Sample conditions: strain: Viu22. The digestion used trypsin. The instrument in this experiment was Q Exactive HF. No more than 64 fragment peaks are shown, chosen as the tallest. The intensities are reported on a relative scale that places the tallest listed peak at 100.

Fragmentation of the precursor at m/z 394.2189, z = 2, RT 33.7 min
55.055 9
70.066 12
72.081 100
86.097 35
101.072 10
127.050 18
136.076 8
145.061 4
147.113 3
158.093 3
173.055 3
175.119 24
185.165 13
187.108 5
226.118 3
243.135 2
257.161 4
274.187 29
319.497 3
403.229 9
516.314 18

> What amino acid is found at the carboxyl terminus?
Arginine, written R.

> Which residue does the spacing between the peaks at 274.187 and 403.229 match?
Gap 129.042: glutamate (E), residue mass 129.043.

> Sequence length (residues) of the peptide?
The peptide has 7 residues.

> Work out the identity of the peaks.
72.081 = immonium V | 86.097 = immonium L/I | 145.061 = a(2) | 158.093 = y(1)-NH3 | 173.055 = b(2) | 175.119 = y(1) | 243.135 = LE internal | 257.161 = y(2)-NH3 | 274.187 = y(2) | 403.229 = y(3) | 516.314 = y(4)

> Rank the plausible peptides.
GDVLEVR (confidence 99%)

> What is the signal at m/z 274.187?
Peak m/z 274.187 -> y(2): the last 2 residues (VR), charge 1+.

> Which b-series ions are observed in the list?
b2.

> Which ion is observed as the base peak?
m/z 72.081 is due to immonium V, that is, the immonium ion of valine.